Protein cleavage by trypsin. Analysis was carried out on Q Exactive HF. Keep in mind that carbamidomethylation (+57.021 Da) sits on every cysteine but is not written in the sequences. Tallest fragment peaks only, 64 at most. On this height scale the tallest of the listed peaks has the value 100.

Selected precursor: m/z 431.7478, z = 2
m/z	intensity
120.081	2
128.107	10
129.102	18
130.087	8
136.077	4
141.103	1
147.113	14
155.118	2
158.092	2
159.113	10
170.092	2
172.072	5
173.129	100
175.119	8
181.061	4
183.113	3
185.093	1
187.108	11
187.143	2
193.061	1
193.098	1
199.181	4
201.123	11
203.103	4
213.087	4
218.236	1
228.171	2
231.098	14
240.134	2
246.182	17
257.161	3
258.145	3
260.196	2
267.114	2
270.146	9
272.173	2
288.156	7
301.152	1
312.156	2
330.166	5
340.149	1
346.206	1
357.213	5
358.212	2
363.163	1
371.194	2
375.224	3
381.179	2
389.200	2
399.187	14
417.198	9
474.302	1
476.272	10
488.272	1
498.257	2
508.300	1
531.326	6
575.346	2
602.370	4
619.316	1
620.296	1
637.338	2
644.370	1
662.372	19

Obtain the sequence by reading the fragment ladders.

For precursor m/z 431.7478 and charge 2+: neutral mass 861.481 Da.

The y series is read from the C-terminus and starts from water plus a proton (19.018):
y1 147.113: +128.095 = K
y2 246.182: +99.069 = V
y3 375.224: +129.042 = E
y4 476.272: +101.048 = T
y5 575.346: +99.074 = V
y6 662.372: +87.026 = S
Final y -> MH+: 200.12 = perhaps L/I + S, or T + V (order unknown)

Start at 1.007 (a proton) and follow the b series from the N-terminus:
b2 201.123: +200.116 = perhaps L/I + S, or T + V (order unknown)
b3 288.156: +87.033 = S
b5 488.272: +200.116 = perhaps L/I + S, or T + V (order unknown)
Delta (MH+ - H2O - last b): 356.21 = residues not identified by this step

Sequence with mass gaps: (200.116 Da)SVTEVK.

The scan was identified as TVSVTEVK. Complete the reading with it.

The gap of 200.116 is TV, calculated 200.116.
Peptide mass: 861.481 Da (calculated).

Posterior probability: 99%
Ions assigned:
173.13,a2
662.37,y6
129.10,y1-H2O
246.18,y2
231.10,TE internal
147.11,y1
201.12,b2
187.11,VS internal
476.27,y4
159.11,VS-CO internal
270.15,b3-H2O
417.20,SVTE internal
130.09,y1-NH3
288.16,b3
330.17,VTE internal
357.21,y3-H2O
203.10,TE-CO internal
213.09,TE-H2O internal
183.11,b2-H2O
375.22,y3
312.16,VTE-H2O internal
575.35,y5
228.17,y2-H2O
488.27,b5